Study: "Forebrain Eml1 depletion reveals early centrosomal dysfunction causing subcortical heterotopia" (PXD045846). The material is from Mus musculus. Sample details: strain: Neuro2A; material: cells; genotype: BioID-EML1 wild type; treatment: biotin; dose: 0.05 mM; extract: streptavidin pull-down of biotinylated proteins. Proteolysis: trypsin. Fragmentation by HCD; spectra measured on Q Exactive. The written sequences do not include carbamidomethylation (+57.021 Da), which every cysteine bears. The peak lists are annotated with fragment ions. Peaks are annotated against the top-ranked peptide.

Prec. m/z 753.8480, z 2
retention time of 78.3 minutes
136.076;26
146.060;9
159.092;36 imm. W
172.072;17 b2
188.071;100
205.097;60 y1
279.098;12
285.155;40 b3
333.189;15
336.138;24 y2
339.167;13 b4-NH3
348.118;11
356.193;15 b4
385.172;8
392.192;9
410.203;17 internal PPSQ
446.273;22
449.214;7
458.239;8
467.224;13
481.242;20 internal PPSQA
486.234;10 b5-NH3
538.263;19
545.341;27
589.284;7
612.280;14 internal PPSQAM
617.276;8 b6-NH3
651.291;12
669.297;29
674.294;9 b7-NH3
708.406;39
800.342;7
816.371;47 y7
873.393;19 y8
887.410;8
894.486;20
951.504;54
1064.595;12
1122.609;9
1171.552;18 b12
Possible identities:
1) NGIAFMGPPSQAMW (confidence 0.99)
Modifications: none | Molecular formula: C68H99N17O18S2 | Cleavages seen: 7 of 13 | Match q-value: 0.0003 | Specificity: one end was not made by the enzyme